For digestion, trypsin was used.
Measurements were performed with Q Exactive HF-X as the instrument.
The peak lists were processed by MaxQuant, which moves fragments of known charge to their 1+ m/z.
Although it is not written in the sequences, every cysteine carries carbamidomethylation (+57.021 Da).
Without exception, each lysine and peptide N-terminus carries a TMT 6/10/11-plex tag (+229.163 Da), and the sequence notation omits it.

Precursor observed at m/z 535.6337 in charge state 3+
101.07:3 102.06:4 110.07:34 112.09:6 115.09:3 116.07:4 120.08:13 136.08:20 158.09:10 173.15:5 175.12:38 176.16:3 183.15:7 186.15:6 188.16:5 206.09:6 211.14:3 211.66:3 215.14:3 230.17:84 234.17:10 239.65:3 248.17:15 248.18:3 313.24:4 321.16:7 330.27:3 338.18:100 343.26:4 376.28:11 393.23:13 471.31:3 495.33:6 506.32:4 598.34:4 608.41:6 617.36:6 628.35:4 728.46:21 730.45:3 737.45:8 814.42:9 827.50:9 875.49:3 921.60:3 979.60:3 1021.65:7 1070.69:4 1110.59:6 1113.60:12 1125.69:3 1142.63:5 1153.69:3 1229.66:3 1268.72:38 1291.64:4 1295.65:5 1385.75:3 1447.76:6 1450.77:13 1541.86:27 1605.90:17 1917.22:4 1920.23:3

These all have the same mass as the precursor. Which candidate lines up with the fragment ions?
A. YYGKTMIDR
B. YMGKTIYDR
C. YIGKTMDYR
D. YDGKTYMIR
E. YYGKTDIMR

C.

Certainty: 99%
Marked peaks:
  112.09 imm. R-NH3
  136.08 imm. Y
  158.09 y1-NH3
  175.12 y1
  230.17 tag ion
  321.16 y2-NH3
  338.18 y2
  393.23 b1
  506.32 b2
  1021.65 b5